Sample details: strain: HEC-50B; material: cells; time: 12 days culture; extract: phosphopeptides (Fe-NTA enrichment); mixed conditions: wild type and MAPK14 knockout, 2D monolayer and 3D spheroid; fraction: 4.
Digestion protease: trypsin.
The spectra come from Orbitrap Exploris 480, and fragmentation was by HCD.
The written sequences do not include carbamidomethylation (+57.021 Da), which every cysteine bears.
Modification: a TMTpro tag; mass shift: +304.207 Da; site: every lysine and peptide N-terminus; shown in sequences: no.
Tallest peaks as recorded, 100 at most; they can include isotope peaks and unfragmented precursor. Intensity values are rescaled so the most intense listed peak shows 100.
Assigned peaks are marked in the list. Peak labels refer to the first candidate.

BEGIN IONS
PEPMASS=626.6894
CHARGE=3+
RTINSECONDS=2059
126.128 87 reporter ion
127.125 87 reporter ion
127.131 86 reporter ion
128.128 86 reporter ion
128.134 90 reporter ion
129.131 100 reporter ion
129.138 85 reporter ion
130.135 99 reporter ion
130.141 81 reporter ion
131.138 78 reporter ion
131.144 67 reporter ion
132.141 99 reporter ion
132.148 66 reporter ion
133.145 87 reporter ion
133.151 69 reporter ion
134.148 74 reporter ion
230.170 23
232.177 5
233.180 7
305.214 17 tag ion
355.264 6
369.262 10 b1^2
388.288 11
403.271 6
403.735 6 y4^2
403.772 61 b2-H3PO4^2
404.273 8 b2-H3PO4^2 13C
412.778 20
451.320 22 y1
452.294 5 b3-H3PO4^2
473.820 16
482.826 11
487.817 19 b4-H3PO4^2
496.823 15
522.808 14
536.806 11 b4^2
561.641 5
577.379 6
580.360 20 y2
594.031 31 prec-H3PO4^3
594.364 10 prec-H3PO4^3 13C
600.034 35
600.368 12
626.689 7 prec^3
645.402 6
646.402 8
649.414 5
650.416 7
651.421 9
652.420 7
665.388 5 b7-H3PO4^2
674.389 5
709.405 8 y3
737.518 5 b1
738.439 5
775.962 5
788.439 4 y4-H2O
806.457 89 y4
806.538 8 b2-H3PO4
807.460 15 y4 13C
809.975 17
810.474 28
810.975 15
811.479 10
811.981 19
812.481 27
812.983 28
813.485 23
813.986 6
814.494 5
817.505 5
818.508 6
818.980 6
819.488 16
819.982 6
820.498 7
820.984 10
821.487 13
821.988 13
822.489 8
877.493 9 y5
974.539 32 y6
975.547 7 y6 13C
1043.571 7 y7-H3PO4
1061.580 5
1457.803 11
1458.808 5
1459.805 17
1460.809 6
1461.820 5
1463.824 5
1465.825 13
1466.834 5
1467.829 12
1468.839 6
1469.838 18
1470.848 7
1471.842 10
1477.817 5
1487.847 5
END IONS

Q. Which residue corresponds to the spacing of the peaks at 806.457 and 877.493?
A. The spacing comes out at 71.036. That corresponds to alanine (A), residue mass 71.037.

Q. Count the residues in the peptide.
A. It contains 8 residues.

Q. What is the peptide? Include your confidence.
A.
1. KS[Phospho]PAPEEK 99%